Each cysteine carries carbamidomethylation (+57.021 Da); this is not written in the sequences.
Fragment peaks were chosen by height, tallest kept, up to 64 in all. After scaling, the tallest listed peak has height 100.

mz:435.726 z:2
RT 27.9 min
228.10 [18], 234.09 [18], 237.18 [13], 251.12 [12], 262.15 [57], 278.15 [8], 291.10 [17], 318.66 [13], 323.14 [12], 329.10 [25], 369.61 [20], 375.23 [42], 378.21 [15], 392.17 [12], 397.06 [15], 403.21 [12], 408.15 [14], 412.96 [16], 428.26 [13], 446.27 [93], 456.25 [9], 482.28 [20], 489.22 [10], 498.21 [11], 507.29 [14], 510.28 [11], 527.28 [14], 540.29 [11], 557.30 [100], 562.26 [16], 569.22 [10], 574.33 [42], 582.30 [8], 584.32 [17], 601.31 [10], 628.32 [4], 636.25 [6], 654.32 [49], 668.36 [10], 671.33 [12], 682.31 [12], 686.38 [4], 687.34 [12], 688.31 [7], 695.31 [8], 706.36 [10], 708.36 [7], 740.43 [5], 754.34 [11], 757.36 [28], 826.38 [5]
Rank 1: (pyro)-QANQALSR
ID confidence: 0.95
PTMs: cyclisation to pyroglutamate on the N-terminus
Elemental formula: C35H59N13O13
Matched intensity: 38%
Backbone bonds with an ion: 4 of 7
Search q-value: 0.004
Taxon: Escherichia coli
Precursor neutral mass: 869.437 Da
Stretches of unproven order: Q1-N3, S7-R8
Peak assignments:
ion	m/z
y2	262.15
y3	375.23
y4	446.27
y5	574.33
y4-H2O	428.26
y5-NH3	557.30
b4-NH3	408.15

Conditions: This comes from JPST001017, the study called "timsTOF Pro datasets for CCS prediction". Species of origin: Escherichia coli. Sample details: run type: fraction series; extract: tryptic digest, SCX StageTip fractionation; fraction: SCX fraction 2. Peptides were generated by digestion with trypsin. Measured on timsTOF Pro.